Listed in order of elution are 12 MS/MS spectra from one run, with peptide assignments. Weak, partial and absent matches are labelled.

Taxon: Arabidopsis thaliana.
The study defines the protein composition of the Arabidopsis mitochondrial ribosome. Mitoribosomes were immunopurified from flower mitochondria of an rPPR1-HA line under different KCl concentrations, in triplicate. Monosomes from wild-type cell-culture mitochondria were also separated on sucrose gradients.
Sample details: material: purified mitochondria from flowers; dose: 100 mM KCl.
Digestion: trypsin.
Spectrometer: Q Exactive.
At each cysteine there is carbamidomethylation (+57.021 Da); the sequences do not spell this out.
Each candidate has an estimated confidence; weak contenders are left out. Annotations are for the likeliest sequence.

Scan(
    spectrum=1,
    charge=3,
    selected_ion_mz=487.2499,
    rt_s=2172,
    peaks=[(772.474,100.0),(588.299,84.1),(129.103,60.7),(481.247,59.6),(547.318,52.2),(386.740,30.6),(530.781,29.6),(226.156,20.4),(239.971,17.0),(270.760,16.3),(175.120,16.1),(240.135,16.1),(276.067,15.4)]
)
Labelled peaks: y1 = 175.12; internal-PK = 226.16; internal-DC = 276.07; y7 2+ = 386.74; p-H2O 3+ = 481.25; y9 2+ = 530.78; y5 = 547.32; y10 2+ = 588.30; y7 = 772.47
Leading candidate: QGVDCQPKASTIR - probable
Share of listed intensity explained: 79%
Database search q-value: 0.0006
Observed mass: 1458.728 Da
Stretches of unproven order: Q1-V3, C5-Q6, P7-K8, A9-I12

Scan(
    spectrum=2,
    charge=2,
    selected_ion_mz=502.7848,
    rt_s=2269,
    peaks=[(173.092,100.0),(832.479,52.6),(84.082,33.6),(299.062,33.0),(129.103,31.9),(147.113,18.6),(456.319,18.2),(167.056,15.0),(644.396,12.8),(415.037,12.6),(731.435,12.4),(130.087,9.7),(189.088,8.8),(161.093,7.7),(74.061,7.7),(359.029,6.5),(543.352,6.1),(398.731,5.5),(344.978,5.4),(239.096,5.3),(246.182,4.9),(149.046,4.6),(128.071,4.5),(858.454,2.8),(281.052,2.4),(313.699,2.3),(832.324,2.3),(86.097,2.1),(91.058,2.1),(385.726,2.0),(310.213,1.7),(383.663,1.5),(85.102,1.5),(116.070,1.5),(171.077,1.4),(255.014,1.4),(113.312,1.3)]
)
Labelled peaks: imm T = 74.06; imm K-NH3 = 84.08; imm L/I = 86.10; y1-H2O = 129.10; y1-NH3 = 130.09; y1 = 147.11; internal-TS-CO = 161.09; internal-TS-H2O = 171.08; b2 = 173.09; internal-TS = 189.09; y6-H2O 2+ = 313.70; y6 = 644.40; y7 = 731.44; y8 = 832.48; b9 = 858.45
Leading candidate: ATTSVAVDLK - likely
Observed mass: 1003.555 Da

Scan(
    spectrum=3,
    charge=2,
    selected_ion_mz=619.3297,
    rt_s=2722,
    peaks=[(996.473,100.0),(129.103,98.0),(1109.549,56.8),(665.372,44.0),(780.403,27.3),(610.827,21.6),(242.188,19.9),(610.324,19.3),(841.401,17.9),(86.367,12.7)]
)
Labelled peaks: b2 = 242.19; p-H2O 2+ = 610.32; p-NH3 2+ = 610.83; y5 = 665.37; y6 = 780.40; y8 = 996.47; y9 = 1109.55
Leading candidate: KLTDDYKQAR - probable
Share of listed intensity explained: 69%
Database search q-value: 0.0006
Observed mass: 1236.645 Da
Stretches of unproven order: T3-D4, Y6-R10

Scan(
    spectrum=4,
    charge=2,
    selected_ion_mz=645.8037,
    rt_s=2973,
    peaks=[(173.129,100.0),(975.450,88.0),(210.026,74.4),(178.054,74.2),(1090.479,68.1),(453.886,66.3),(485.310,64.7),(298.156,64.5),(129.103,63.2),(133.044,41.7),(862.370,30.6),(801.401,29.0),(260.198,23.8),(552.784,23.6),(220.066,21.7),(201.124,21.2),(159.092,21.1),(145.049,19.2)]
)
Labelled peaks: y1-H2O = 129.10; imm C(cam) = 133.04; a2 = 173.13; b2 = 201.12; y2 = 260.20; y4 = 485.31; y7 = 801.40; y9 = 1090.48
Leading candidate: SLCEDSNPQLK - probable
Share of listed intensity explained: 46%
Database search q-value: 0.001
Observed mass: 1289.593 Da
Stretches of unproven order: S1-L2, C3-E4, D5-N7, P8-Q9, L10-K11

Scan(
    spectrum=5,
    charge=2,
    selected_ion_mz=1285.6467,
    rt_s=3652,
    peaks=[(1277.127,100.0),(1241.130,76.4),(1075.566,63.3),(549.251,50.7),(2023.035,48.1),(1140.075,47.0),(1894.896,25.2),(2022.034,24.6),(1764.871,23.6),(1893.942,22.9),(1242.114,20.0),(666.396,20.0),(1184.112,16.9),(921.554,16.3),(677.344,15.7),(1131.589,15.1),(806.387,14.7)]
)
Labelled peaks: y5 = 549.25; b6 = 666.40; y6 = 677.34; y7 = 806.39; b9 = 921.55; b20 2+ = 1075.57; b21-NH3 2+ = 1131.59; b21 2+ = 1140.08; b23 2+ = 1241.13; p-NH3 2+ = 1277.13; b17 = 1764.87; b18 = 1893.94; b19 = 2022.03; b19 13C = 2023.04
Leading candidate: VIRPAEVGVTQGGENQEEKKESDA - probable
Share of listed intensity explained: 90%
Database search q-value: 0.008
Observed mass: 2569.279 Da
Stretches of unproven order: V1-E6, V7-V9, T10-E17, S22-D23

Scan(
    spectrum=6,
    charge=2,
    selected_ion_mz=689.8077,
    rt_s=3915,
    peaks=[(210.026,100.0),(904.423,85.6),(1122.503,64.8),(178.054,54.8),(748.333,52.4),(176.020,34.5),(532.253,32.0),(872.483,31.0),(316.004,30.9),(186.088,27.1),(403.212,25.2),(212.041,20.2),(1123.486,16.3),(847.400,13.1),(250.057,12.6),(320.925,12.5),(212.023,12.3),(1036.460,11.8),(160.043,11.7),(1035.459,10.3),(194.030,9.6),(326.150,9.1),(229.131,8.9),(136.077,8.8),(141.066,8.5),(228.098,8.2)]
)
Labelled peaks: b3 = 186.09; b5-H2O = 326.15; y3 = 403.21; y4 = 532.25; y6 = 748.33; y7 = 847.40; y8 = 904.42; y9 = 1035.46; y9 13C = 1036.46; y10 = 1122.50
Leading candidate: GGAASMGVTDEPMR - confident
Share of listed intensity explained: 47%
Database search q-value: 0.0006
Protein: (thale cress) hypothetical protein (At4g05400, A0A384LFU6)
Protein's organism: Arabidopsis thaliana
Observed mass: 1377.601 Da
Stretches of unproven order: G1-A3, T9-D10, P12-R14

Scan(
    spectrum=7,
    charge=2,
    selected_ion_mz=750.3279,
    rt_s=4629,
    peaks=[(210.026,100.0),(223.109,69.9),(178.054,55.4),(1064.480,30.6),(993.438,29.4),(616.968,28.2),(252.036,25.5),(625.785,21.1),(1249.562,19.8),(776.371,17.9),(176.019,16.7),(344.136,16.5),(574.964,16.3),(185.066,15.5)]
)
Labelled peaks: a2 = 223.11; y8 = 993.44; y9 = 1064.48; y11 = 1249.56
Leading candidate: SYGQASMFNHAMR - probable
Share of listed intensity explained: 32%
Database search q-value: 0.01
Observed mass: 1498.641 Da
Stretches of unproven order: S1-Y2, G3-Q4, S6-R13

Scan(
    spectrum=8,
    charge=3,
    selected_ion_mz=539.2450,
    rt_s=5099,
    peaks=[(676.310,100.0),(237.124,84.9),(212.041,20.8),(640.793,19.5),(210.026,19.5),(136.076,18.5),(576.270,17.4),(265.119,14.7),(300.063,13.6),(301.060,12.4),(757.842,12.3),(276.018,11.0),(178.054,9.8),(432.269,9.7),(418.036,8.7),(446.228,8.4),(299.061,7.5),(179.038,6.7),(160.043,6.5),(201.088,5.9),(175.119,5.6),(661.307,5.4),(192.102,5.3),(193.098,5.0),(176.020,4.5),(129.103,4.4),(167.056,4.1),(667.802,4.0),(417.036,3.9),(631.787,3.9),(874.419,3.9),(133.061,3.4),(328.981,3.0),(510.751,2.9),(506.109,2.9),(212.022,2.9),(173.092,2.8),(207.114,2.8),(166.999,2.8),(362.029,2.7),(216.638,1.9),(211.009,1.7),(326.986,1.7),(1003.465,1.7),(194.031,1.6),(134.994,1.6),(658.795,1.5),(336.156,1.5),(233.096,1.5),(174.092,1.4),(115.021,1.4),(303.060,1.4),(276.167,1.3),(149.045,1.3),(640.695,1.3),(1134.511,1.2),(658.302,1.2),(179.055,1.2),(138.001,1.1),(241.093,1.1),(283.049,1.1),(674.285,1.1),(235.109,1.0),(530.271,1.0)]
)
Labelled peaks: imm Y = 136.08; internal-AE-CO = 173.09; y1 = 175.12; internal-AE = 201.09; internal-YA-CO = 207.11; y3 2+ = 216.64; internal-YA = 235.11; a2 = 237.12; b2 = 265.12; y2 = 276.17; b3 = 336.16; y3 = 432.27; y7 2+ = 446.23; y8 2+ = 510.75; y4-NH3 = 530.27; y9 2+ = 576.27; y10-H2O 2+ = 631.79; y10 2+ = 640.79; y5-NH3 = 661.31; y11-NH3 2+ = 667.80; y11 2+ = 676.31; y12 2+ = 757.84; y7-NH3 = 874.42; y8-NH3 = 1003.47; y9-NH3 = 1134.51
Leading candidate: TYAEMENVMDRTR - confident
Share of listed intensity explained: 64%
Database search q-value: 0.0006
Observed mass: 1614.713 Da
Stretches of unproven order: N7-D10

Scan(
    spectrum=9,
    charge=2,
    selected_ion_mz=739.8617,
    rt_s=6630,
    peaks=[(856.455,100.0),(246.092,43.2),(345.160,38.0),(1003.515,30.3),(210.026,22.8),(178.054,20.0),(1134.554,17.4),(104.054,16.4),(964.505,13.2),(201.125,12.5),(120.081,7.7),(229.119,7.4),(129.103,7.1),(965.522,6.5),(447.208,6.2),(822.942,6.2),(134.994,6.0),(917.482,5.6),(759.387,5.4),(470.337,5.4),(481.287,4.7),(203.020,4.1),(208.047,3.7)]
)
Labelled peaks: imm M = 104.05; imm F = 120.08; b2 = 246.09; b3 = 345.16; y7 = 759.39; y8 = 856.46; y9 = 1003.52; y10 = 1134.55
Leading candidate: MNVMFPSSAPELR - probable
Share of listed intensity explained: 66%
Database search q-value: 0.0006
Observed mass: 1477.709 Da
Stretches of unproven order: M1-N2, S7-R13

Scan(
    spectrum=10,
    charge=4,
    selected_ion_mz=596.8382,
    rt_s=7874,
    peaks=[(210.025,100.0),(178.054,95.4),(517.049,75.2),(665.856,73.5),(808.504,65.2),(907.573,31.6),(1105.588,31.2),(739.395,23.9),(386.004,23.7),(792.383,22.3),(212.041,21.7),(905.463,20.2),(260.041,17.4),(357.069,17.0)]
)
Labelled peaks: y12 2+ = 665.86; y13 2+ = 739.40; y7 = 792.38; b8 = 808.50; y8 = 905.46; b9 = 907.57; y10 = 1105.59
Leading candidate: TIGRIPAVVFPQSLLDTDASKR - probable
Share of listed intensity explained: 43%
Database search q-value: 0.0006
Observed mass: 2383.324 Da
Stretches of unproven order: T1-V8, P11-Q12, S13-L14, D16-R22

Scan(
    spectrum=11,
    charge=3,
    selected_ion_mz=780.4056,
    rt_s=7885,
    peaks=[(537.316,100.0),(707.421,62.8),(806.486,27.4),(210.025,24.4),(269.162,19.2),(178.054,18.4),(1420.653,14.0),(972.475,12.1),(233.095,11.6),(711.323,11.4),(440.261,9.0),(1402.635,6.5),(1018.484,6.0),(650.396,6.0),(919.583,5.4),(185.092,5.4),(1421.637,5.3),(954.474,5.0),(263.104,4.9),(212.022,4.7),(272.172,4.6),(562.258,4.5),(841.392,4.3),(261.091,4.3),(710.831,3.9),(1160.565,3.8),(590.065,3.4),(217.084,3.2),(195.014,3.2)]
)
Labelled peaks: a2 = 233.10; b2 = 261.09; internal-FD = 263.10; y5 2+ = 269.16; y2 = 272.17; y4 = 440.26; y5 = 537.32; y6 = 650.40; y7 = 707.42; b13 2+ = 710.83; y8 = 806.49; b8-H2O = 841.39; y9 = 919.58; b9-H2O = 954.47; b9 = 972.48; b13-H2O = 1402.64; b13 = 1420.65
Leading candidate: EMAADNKVLGEFDLVGIPPAPR - probable
Share of listed intensity explained: 76%
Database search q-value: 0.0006
Observed mass: 2338.195 Da
Stretches of unproven order: E1-M2, A3-L9, G10-D13, P19-A20, P21-R22

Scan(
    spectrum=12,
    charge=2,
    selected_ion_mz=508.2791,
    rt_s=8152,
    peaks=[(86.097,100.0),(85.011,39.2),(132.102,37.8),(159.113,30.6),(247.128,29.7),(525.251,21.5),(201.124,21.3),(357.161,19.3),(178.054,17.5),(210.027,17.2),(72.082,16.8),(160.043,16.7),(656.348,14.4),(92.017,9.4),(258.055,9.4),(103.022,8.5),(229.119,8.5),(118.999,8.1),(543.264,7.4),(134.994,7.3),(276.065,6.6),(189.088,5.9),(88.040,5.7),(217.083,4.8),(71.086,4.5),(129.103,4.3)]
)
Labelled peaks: imm V = 72.08; imm L/I = 86.10; imm D = 88.04; y1 = 132.10; y2-H2O = 229.12; y2 = 247.13; b3 = 357.16; b5-H2O = 525.25; b5 = 543.26; b6 = 656.35
Leading candidate: CPVSVLLDI - confident
Share of listed intensity explained: 55%
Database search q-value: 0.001
Observed mass: 1014.544 Da
Stretches of unproven order: C1-V3, S4-V5